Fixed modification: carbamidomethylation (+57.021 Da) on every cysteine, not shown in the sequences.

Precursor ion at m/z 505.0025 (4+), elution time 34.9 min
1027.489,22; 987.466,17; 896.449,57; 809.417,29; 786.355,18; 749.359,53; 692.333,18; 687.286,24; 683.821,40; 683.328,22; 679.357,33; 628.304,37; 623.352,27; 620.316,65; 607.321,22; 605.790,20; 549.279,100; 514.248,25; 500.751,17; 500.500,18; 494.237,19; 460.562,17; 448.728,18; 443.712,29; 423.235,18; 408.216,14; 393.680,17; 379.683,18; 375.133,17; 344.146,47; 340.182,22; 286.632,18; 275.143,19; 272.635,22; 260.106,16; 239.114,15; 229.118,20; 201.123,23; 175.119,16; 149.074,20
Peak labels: y1 at 175.119; internal-TH at 239.114; y4^2+ at 275.143; b5-H2O^2+ at 286.632; b6-H2O^2+ at 344.146; b7-H2O^2+ at 393.680; y7^2+ at 443.712; y8^2+ at 494.237; p-H2O^4+ at 500.500; p-NH3^4+ at 500.751; y4 at 549.279; y10^2+ at 607.321; y5 at 620.316; b6-H2O at 687.286; y6 at 749.359; b7-H2O at 786.355; y8 at 987.466
Interpretation: ESHVHDVIITHEAPNYR
Reliability: 90%
Alternatives: none found
PTMs: none; Calculated mass: 2015.9813 Da; Error: -0.2 ppm; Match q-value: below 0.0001
Likely also present: MQDLMSGESFNKK (3+, m/z 505.57): b2 at 260.106; b3 at 375.133; y5 at 623.352; y7 at 809.417; y8 at 896.449; y9 at 1027.489

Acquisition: Species listed for the study: Sulfurospirillum multivorans and Sulfurospirillum cavolei NBRC 109482. Sample details: material: cells; extract: crude extract, short SDS gel cleanup. Digestion of the proteins employed trypsin. Fragment spectra were generated by HCD and measured on Orbitrap Fusion.